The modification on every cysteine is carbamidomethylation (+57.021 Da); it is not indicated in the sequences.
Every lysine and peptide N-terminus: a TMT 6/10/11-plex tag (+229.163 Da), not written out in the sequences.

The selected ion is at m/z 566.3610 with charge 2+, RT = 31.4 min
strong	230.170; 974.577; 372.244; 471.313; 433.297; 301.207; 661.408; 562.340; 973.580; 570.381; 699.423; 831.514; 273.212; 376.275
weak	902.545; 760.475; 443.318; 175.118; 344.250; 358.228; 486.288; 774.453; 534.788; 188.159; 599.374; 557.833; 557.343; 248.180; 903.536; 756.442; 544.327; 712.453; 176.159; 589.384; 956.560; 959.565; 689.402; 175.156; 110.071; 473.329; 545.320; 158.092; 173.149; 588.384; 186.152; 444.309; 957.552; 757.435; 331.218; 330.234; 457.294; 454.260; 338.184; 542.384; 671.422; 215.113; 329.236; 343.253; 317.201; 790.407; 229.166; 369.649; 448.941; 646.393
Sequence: AAVVEGK (confidence 0.99)
Molecular formula: C45[13C]8H92N10[15N]2O14 | Calculated monoisotopic mass: 1130.7065 Da | Mass error: +0.8 ppm | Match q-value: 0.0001 | Protein: Calsyntenin-1 (Clstn1, Q9EPL2) | Neutral mass: 1130.707 Da
Annotated peaks:
230.170: tag ion
372.244: b2
471.313: b3
433.297: y2
301.207: b1
661.408: y4
562.340: y3
570.381: b4
699.423: b5
831.514: y6
273.212: a1
376.275: y1
760.475: y5
443.318: a3
344.250: a2
756.442: b6
544.327: y3-H2O
542.384: a4

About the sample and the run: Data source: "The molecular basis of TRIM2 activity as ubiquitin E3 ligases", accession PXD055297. Species listed for the study: Homo sapiens and Mus musculus. Lysis, reduction/alkylation, SP3 trypsin digestion, TMT isobaric labelling, pooling, offline high pH reversed-phase fractionation; nanoLC C18 with DDA on Orbitrap Fusion Lumos, positive mode. Experimental condition: method: TMT isobaric labelling, high pH reversed-phase fractionation, nanoLC-MS/MS DDA; fraction: fraction 11. The proteins underwent trypsin digestion. Fragmentation was done with HCD.